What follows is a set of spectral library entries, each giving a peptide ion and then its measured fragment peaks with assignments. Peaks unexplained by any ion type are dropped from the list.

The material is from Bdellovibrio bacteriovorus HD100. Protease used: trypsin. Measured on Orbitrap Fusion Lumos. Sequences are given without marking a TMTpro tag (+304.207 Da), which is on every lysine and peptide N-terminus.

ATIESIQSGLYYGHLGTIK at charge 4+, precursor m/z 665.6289
305.213,13% cleaved tag; 376.251,23% b1+; 451.319,92% y1+; 459.290,12% b2-H2O+;
477.298,73% b2+; 486.812,24% y6++; 562.388,14% a3+; 564.405,27% y2+;
572.372,13% b3-H2O+; 590.381,83% b3+; 596.856,19% y8++; 678.384,17% y9++;
719.424,57% b4+; 722.472,92% y4+; 763.438,21% y11++; 788.446,93% b5-H2O+;
798.446,14% y12-NH3++; 806.455,100% b5+; 835.557,41% y5+; 862.478,27% y13-NH3++;
870.979,13% y13++; 901.537,14% b6-H2O+; 919.534,17% b6+; 972.615,11% y6+;
1029.631,22% y7+
Confidence in the match: confident

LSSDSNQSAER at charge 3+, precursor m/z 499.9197
305.215,54% cleaved tag; 375.199,44% y3+; 418.298,81% b1+; 462.231,82% y4+;
487.321,42% b2-H2O+; 505.330,47% b2+; 573.264,42% y5-NH3+; 574.352,39% b3-H2O+;
590.288,58% y5+; 707.391,100% b4+; 794.424,32% b5+
Confidence in the match: confident

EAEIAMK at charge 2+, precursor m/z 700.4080
305.214,23% cleaved tag; 406.262,14% a1+; 434.256,54% b1+; 451.320,98% y1+;
505.294,29% b2+; 582.360,46% y2+; 634.337,100% b3+; 653.397,71% y3+;
719.427,16% a4+; 747.421,77% b4+; 766.482,29% y4+; 818.458,83% b5+;
895.525,18% y5+; 949.498,38% b6+; 966.562,27% y6+
Confidence in the match: confident

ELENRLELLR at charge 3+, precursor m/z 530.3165
175.118,100% y1+; 271.176,13% y2-NH3+; 288.202,12% y2+; 305.215,11% cleaved tag;
401.287,49% y3+; 434.258,56% b1+; 457.282,91% y7++; 547.339,37% b2+;
578.344,44% y9++; 594.829,75% b7++; 643.414,51% y5+; 651.370,53% b8++;
676.384,38% b3+; 790.421,62% b4+; 896.527,19% y7-NH3+; 1025.573,18% y8-NH3+;
1138.659,18% y9-NH3+; 1139.659,24% y9-NH3+ 13C
Confidence in the match: confident

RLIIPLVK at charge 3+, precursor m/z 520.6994
305.213,32% cleaved tag; 344.244,40% b3++; 400.786,39% b4++; 449.313,45% b5++;
451.319,100% y1+; 505.854,63% b6++; 550.386,82% y2+; 555.390,29% b7++;
557.372,31% b2-NH3+; 663.469,25% y3+; 670.453,45% b3-NH3+; 687.480,33% b3+;
760.522,76% y4+; 772.571,41% a4+; 800.567,33% b4+; 982.704,25% a6+;
1010.703,37% b6+; 1081.775,32% a7+; 1109.768,28% b7+
Confidence in the match: confident